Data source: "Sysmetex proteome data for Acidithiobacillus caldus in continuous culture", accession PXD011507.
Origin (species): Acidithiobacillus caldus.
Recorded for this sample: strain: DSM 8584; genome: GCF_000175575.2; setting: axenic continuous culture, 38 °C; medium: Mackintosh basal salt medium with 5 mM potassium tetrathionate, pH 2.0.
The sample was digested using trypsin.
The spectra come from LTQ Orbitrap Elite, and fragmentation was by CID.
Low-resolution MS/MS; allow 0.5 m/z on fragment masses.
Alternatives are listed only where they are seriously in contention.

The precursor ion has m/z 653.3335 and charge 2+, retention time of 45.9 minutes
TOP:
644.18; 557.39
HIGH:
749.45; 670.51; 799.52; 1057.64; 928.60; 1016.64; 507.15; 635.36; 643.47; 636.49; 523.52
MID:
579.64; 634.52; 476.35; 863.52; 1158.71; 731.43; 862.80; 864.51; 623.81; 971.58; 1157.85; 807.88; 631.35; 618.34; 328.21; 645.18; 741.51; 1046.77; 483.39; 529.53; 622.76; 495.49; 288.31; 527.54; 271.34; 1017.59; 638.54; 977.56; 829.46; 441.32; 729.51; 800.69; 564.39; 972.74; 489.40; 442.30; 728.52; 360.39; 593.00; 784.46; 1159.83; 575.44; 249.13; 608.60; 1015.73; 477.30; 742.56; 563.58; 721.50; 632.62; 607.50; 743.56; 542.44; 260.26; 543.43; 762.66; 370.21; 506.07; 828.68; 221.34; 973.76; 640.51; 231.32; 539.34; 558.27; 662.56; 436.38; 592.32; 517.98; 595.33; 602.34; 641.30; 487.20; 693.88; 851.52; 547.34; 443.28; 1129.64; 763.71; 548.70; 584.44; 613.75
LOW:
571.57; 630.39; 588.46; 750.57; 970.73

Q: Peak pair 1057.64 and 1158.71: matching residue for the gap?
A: The spacing of 101.07 matches threonine (T), whose residue mass is 101.05.

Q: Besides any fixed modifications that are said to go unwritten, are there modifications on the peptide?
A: No modifications to list.

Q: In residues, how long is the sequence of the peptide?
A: Length: 11 residues.

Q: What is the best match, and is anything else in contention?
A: FTEEEIPAELK [0.99]

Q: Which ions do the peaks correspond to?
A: precursor-H2O++ 644.18; y5 557.39; b6 749.45; y6 670.51; y7 799.52; y9 1057.64; y8 928.60; y10 1158.71; b6-H2O 731.43; b5-H2O 618.34; y9++ 529.53; y7 isotope 800.69; y10 isotope 1159.83; b2 249.13; y2 260.26; y5 isotope 558.27; b6 isotope 750.57

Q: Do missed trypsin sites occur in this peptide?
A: None.

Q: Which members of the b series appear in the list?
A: b2 and b6.

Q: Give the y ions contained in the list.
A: y2, y5, y6, y7, y8, y9 and y10.